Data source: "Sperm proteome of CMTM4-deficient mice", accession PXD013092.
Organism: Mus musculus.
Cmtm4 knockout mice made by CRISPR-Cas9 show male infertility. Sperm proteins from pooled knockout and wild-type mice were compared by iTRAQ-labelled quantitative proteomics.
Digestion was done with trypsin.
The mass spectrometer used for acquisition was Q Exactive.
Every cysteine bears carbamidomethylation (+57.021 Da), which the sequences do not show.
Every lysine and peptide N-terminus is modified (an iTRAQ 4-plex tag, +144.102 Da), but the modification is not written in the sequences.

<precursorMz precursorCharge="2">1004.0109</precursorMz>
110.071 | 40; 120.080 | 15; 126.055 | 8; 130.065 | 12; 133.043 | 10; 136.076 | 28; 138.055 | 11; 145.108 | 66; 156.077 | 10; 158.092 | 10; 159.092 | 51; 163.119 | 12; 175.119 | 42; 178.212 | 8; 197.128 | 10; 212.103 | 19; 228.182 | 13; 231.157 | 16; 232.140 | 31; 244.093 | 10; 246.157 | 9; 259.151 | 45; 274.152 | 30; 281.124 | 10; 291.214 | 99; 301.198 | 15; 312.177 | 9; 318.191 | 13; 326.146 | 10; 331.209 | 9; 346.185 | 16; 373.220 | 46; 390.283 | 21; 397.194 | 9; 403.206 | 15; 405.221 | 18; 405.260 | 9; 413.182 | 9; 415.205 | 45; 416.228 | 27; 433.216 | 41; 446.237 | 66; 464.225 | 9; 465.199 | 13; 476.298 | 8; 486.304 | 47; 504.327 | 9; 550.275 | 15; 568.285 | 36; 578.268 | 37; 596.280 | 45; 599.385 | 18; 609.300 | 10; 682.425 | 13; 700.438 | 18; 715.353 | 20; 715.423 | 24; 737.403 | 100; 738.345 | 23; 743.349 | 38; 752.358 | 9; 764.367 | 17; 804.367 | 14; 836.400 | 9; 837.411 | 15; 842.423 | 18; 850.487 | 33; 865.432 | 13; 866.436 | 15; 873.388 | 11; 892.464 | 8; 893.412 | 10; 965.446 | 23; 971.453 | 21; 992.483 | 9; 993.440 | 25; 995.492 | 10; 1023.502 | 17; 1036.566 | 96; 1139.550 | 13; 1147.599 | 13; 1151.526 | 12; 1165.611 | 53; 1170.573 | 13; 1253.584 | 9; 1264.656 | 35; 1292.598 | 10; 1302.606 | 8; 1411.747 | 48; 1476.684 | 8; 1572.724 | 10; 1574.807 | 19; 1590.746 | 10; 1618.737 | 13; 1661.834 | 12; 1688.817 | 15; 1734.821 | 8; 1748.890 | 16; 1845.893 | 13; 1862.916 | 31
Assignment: no peptide assigned
Neutral mass: 2006.007 Da